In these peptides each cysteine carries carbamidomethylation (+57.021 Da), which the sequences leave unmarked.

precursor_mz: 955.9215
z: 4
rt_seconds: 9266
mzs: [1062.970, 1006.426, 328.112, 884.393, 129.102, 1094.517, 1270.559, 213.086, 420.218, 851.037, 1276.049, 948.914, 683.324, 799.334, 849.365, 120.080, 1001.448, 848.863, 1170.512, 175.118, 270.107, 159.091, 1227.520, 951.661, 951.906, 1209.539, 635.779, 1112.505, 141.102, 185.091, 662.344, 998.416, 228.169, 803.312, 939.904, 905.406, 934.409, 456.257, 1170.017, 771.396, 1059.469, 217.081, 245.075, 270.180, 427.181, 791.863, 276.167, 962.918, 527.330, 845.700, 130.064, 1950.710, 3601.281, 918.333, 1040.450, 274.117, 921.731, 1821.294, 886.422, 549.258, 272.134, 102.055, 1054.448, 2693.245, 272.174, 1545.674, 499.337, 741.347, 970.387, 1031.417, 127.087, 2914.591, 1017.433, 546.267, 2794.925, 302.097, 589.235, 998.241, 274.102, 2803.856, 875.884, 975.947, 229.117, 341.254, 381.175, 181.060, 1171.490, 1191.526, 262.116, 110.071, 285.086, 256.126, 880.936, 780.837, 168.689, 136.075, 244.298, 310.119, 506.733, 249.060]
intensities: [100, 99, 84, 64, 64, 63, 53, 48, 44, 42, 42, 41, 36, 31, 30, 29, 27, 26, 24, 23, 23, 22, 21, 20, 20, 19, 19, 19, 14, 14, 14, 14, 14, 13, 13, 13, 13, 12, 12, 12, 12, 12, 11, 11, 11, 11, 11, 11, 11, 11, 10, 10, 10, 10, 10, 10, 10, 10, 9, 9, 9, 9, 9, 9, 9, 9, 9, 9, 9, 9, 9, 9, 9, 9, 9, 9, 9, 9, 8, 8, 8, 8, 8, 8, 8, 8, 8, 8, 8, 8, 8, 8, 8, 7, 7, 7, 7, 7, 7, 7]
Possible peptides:
#1 VKLWDEDDGPDPDDVLDEGETDRN[Deamidated]GNFNLEGSTR, 0.98
Molecular formula: C159H238N44O66 | Precursor mass error: -1.3 ppm | Protein: BMA-TTR-51 (bma-ttr-51, A0A0K0JFV0) | Location: 41-74 | Organism: Brugia malayi
Matched peaks:
175.118	y1
276.167	y2
420.218	y4
549.258	y5
662.344	y6
1094.517	y10
1209.539	y11
683.324	y12^2
884.393	y16^2
948.914	y17^2
1006.426	y18^2
1062.970	y19^2
1112.505	y20^2
1170.017	y21^2
1227.520	y22^2
1276.049	y23^2
851.037	y23^3
921.731	y25^3
1017.433	y28^3
228.169	b2
341.254	b3
527.330	b4
771.396	b6
886.422	b7
1001.448	b8
1270.559	b11
635.779	b11^2
799.334	b14^2
848.863	b15^2
905.406	b16^2
962.918	b17^2
1191.526	y11-H2O
875.884	y16-NH3^2
939.904	y17-H2O^2
1054.448	y19-NH3^2
1040.450	b9-H2O
499.337	a4
951.661	p-NH3^4
185.091	int(PD-CO)
213.086	int(PD)
217.081	int(TD)
229.117	int(LD)
245.075	int(DE)
262.116	int(NF)
270.107	int(DGP)
272.134	int(DR)
274.102	int(EGS)
302.097	int(DEG)
328.112	int(DPD)
427.181	int(PDDV)
102.055	Imm-E
120.080	Imm-F
159.091	Imm-W
849.365	b15^2 iso1
951.906	p-NH3^4 iso1
1170.512	y21^2 iso1

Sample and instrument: Biological source: Brugia malayi. Sample details: material: whole worms; time: adult male; treatment: PNGase F deglycosylation in 18O water; extract: total tryptic peptides (no enrichment). Proteins were digested with trypsin. The instrument was Q Exactive.